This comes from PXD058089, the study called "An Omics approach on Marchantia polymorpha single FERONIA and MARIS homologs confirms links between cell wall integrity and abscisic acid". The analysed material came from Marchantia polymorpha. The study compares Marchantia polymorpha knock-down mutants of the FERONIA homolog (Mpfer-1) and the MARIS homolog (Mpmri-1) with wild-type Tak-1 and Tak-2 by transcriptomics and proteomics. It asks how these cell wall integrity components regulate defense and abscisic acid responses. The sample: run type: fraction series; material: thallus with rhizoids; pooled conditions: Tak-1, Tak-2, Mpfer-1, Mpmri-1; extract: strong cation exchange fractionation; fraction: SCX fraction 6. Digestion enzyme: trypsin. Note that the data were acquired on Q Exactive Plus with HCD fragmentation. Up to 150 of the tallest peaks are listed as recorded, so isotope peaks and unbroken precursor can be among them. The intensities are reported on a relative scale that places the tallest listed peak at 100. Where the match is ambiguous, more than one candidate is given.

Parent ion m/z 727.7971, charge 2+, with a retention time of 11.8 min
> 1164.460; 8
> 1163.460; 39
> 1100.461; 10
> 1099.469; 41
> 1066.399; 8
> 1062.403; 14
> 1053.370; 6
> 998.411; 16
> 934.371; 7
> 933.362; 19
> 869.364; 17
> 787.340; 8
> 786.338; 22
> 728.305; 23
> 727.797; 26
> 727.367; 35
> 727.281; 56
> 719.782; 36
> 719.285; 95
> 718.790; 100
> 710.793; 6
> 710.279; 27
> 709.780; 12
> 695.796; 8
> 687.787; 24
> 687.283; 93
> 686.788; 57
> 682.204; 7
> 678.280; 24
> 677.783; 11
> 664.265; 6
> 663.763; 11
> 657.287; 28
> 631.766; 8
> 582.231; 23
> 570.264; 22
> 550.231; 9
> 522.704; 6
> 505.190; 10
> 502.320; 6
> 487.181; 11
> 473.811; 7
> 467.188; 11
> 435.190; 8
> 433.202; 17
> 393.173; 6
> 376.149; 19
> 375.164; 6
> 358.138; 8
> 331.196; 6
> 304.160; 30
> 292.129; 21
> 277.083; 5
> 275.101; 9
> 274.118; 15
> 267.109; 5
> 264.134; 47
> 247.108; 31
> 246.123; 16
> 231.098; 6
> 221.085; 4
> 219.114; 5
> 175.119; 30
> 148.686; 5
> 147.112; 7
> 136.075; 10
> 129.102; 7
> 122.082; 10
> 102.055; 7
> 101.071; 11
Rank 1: QYTEM[Oxidation]ESHEER, probability 0.99
PTMs: oxidation on M5 | Chemical formula: C58H87N17O25S | Calculated mass: 1453.5780 Da | Precursor error: +1.2 ppm | Explained intensity: 51% | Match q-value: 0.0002 | Order not fixed by the main ion series: none
Annotated peaks: a1 101.071, imm. E 102.055, imm. Y 136.075, y1 175.119, int. TE 231.098, a2 264.134, int. HE 267.109, b2-H2O 274.118, b2-NH3 275.101, int. EM[Oxidation] 277.083, b2 292.129, y2 304.160, b3-H2O 375.164, b3-NH3 376.149, b3 393.173, y3 433.202, y7-CH4SO(2+) 435.190, y7(2+) 467.188, b4-NH3 505.190, y8-H2O(2+) 522.704, y9-CH4SO(2+) 550.231, y4 570.264, y9(2+) 582.231, y10-CH4SO(2+) 631.766, y5 657.287, y10(2+) 663.763, y10(2+) iso1 664.265, p-CH4SO(2+) 695.796, p-H2O(2+) 718.790, p(2+) 727.797, p(2+) iso1 728.305, y6 786.338, y6 iso1 787.340, y7-CH4SO 869.364, y7 933.362, y7 iso1 934.371, y8-CH4SO 998.411, y8 1062.403, y9 1163.460, y9 iso1 1164.460